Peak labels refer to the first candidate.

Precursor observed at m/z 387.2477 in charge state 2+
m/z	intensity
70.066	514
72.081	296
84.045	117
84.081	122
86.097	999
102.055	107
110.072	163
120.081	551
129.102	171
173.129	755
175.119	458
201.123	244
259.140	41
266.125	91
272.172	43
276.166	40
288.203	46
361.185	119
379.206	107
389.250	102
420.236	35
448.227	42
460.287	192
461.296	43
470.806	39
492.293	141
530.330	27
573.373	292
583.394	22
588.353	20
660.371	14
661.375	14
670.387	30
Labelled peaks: y1 = 175.12, y2 = 276.17, y3 = 389.25, y4 = 460.29, y5 = 573.37, b2 = 201.12, y2-NH3 = 259.14, a2 = 173.13, L/I immonium = 86.10
Top hit: SLLALTR (0.95)
Modified residues: none
Elemental formula: C34H64N10O10
Monoisotopic mass: 772.4807 Da
Precursor error: +0.2 ppm
Intensity explained: 52%
Bonds covered: 5 of 6
Residues the ladder does not order: S1-L2
Likely also present: HQLLPLVADR/3 at m/z 387.90, with b2 = 266.13, y3 = 361.19, b3 = 379.21, b4 = 492.29, y6 = 670.39

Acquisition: The sample was prepared from Mus musculus. The sample: material: nuclear extract; extract: GFP-trap immunoprecipitate. The digesting enzyme was trypsin. The mass spectrometer used was Q Exactive HF-X, with HCD as the fragmentation method.